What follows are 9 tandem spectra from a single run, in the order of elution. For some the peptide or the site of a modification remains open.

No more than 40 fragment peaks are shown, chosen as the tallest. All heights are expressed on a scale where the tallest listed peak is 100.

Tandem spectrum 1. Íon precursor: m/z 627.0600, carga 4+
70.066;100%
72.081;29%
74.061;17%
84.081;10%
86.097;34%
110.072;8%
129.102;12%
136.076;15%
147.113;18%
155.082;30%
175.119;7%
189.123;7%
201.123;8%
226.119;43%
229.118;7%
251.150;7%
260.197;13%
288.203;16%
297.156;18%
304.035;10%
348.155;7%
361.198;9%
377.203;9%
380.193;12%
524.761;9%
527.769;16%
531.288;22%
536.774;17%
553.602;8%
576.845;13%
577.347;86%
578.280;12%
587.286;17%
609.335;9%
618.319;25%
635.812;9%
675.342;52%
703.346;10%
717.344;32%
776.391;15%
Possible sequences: {"VETHNHPTAVSPYPGAATGSGGEIR": "90%"}
Molecular formula: C107H165N33O37 | Calculated mass: 2504.2044 Da
Interpreted peaks: 175.119 [y1+], 288.203 [y2+], 531.288 [y5+], 618.319 [y6+], 675.342 [y7+], 776.391 [y8+], 536.774 [y12++], 229.118 [b2+], 587.286 [b11++], 635.812 [b12++], 717.344 [b13++], 553.602 [b16+++], 527.769 [y12-H2O++], 578.280 [b11-H2O++], 201.123 [a2+], 155.082 [int(PG)], 226.119 [int(PGA)], 297.156 [int(PGAA)], 348.155 [int(SPY)], 70.066 [immonium P], 72.081 [immonium V], 74.061 [immonium T], 86.097 [immonium L/I], 110.072 [immonium H], 136.076 [immonium Y]

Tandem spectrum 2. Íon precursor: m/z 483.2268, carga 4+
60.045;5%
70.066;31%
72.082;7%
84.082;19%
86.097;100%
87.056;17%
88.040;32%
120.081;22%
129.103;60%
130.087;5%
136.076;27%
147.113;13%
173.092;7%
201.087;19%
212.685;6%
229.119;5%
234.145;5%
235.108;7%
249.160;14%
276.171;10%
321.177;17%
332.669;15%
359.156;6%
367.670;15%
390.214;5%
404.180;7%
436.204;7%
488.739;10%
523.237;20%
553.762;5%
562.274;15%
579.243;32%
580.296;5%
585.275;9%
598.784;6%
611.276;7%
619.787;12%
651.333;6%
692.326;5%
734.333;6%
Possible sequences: {"DGKYDLDFKNPNSDSSK": "99%"}
Molecular formula: C82H124N22O32 | Calculated mass: 1928.8752 Da
Interpreted peaks: 147.113 [y1+], 234.145 [y2+], 321.177 [y3+], 436.204 [y4+], 523.237 [y5+], 734.333 [y7+], 367.670 [y7++], 488.739 [y9++], 562.274 [y10++], 619.787 [y11++], 579.243 [b5+], 692.326 [b6+], 404.180 [b7++], 598.784 [b10++], 129.103 [y1-H2O+], 130.087 [y1-NH3+], 359.156 [y7-NH3++], 553.762 [y10-NH3++], 611.276 [y11-NH3++], 88.040 [a1+], 229.119 [int(DL)], 276.171 [int(FK)], 390.214 [int(FKN)], 60.045 [immonium S], 70.066 [immonium P], 84.082 [immonium K-NH3], 86.097 [immonium L/I], 87.056 [immonium N], 120.081 [immonium F], 136.076 [immonium Y]

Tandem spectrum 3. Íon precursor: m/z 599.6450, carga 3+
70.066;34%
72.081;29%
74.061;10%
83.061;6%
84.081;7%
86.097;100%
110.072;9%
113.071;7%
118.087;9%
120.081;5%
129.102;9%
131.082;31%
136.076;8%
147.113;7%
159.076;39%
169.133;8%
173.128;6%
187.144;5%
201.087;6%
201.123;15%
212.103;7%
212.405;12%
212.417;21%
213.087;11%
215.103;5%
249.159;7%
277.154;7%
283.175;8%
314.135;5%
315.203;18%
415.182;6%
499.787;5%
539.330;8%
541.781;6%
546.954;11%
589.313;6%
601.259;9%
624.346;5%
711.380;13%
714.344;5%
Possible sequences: {"ASPDTTWITLSTAHPAK": "90%"}
Molecular formula: C80H125N21O26 | Calculated mass: 1795.9105 Da
Interpreted peaks: 147.113 [y1+], 74.061 [y1++], 315.203 [y3+], 624.346 [y6+], 711.380 [y7+], 546.954 [y15+++], 159.076 [b2+], 129.102 [y1-H2O+], 201.123 [y2-NH3+], 131.082 [a2+], 213.087 [int(PD)], 314.135 [int(PDT)], 415.182 [int(PDTT)], 601.259 [int(PDTTW)], 714.344 [int(PDTTWI)], 70.066 [immonium P], 84.081 [immonium K-NH3], 86.097 [immonium L/I], 110.072 [immonium H]

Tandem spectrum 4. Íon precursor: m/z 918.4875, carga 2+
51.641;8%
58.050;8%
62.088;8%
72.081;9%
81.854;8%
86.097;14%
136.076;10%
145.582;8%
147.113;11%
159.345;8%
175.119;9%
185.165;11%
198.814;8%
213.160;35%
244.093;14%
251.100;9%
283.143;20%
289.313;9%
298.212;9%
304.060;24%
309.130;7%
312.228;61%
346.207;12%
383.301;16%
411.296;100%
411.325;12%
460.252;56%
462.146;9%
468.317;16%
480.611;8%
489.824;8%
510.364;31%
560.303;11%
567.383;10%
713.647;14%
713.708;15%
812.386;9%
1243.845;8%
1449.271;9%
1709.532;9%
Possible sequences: {"LVVVVGPC[+57.0215]SIHDVDQAK": "99%"}
Molecular formula: C80H134N22O25S | Calculated mass: 1834.9611 Da
Interpreted peaks: 147.113 [y1+], 346.207 [y3+], 560.303 [y5+], 812.386 [y7+], 213.160 [b2+], 312.228 [b3+], 411.296 [b4+], 510.364 [b5+], 567.383 [b6+], 185.165 [a2+], 383.301 [a4+], 244.093 [int(DQ)], 298.212 [int(VVV)], 72.081 [immonium V], 86.097 [immonium L/I]

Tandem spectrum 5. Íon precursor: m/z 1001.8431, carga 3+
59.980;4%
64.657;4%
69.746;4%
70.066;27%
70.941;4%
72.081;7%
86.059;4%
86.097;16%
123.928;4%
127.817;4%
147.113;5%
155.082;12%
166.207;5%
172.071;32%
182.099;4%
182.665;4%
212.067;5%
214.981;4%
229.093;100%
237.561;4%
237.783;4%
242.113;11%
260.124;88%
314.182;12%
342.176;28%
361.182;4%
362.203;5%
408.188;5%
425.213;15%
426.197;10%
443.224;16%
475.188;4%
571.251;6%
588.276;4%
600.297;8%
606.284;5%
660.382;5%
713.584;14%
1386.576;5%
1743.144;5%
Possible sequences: {"NGGLTYNDFLVLPGHINFPASDVSLQSK": "90%"}
Molecular formula: C136H207N35O42 | Calculated mass: 3002.5138 Da
Interpreted peaks: 147.113 [y1+], 362.203 [y3+], 172.071 [b2+], 229.093 [b3+], 342.176 [b4+], 443.224 [b5+], 606.284 [b6+], 212.067 [b3-NH3+], 425.213 [b5-H2O+], 426.197 [b5-NH3+], 588.276 [b6-H2O+], 314.182 [a4+], 155.082 [int(PG)], 70.066 [immonium P], 72.081 [immonium V], 86.097 [immonium L/I]

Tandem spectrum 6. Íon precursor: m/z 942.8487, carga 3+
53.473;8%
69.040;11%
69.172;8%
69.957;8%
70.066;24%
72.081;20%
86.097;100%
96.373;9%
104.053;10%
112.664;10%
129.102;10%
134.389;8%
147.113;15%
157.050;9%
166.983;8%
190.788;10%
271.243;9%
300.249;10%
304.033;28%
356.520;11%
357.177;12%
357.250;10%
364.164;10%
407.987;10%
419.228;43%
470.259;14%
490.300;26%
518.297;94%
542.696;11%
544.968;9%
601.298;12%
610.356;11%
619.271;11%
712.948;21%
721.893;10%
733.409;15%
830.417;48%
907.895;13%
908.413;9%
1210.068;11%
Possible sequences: {"VGVYVPGGTAILPSTAIMLGVPAQVAGC[+57.0215]K": "60%", "something unlisted": "40%"}
Interpreted peaks: 147.113 [y1+], 364.164 [y3+], 830.417 [y8+], 419.228 [b4+], 518.297 [b5+], 129.102 [a2+], 490.300 [a5+], 357.177 [int(PSTA)], 470.259 [int(PSTAI)], 601.298 [int(PSTAIM)], 70.066 [immonium P], 72.081 [immonium V], 86.097 [immonium L/I], 104.053 [immonium M]

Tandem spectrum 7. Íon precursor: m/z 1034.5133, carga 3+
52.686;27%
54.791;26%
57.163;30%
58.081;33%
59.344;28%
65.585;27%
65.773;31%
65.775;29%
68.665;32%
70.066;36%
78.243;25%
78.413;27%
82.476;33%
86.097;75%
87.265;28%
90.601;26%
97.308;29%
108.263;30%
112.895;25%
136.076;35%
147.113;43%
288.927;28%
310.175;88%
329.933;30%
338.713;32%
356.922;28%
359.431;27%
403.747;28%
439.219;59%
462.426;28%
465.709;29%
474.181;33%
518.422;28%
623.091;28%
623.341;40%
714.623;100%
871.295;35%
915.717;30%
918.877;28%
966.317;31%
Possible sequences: {"ETDQVLGC[+57.0215]HIIGPNAGEMIASATLALEYK": "60%", "something unlisted": "40%"}
Interpreted peaks: 147.113 [y1+], 310.175 [y2+], 439.219 [y3+], 623.341 [y5+], 474.181 [b4+], 70.066 [immonium P], 86.097 [immonium L/I], 136.076 [immonium Y]

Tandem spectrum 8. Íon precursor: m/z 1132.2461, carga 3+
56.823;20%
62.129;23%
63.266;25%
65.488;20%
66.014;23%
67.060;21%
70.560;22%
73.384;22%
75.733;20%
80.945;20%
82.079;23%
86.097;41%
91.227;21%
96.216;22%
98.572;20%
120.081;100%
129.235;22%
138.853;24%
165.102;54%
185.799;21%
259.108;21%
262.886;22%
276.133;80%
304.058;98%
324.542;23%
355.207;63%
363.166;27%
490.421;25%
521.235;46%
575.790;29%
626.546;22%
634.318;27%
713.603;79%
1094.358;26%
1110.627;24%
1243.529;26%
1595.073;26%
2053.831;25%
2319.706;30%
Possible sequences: {"FQSSAIGALQEASEAYLVSLFEDTNLAAIHAK": "60%", "something unlisted": "40%"}
Interpreted peaks: 355.207 [y3+], 276.133 [b2+], 363.166 [b3+], 521.235 [b5+], 634.318 [b6+], 259.108 [b2-NH3+], 86.097 [immonium L/I], 120.081 [immonium F]

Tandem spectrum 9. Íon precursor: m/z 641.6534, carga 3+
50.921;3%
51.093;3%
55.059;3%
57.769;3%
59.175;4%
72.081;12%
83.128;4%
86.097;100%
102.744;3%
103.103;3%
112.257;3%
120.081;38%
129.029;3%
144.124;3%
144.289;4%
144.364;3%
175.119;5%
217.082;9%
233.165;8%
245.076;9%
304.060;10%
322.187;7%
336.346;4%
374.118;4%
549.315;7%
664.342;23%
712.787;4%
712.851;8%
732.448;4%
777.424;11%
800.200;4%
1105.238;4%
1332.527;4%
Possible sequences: {"DEEGQDVLLFIDNIFR": "90%"}
Molecular formula: C86H131N21O29 | Calculated mass: 1921.9422 Da
Interpreted peaks: 175.119 [y1+], 322.187 [y2+], 549.315 [y4+], 664.342 [y5+], 777.424 [y6+], 245.076 [b2+], 374.118 [b3+], 217.082 [a2+], 72.081 [immonium V], 86.097 [immonium L/I], 120.081 [immonium F]

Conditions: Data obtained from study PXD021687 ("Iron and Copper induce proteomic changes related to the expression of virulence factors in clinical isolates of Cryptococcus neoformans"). The sample was sourced from Cryptococcus neoformans VNI. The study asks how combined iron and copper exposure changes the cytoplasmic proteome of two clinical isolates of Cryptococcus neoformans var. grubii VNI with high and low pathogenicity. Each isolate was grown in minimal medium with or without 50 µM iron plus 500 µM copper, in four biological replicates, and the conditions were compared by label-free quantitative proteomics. Experimental condition: strain: clinical isolate 2807 (VNI); material: cytoplasmic protein extract of yeast cells; medium: minimal medium. The digestion used trypsin. Which instrument? Q Exactive HF.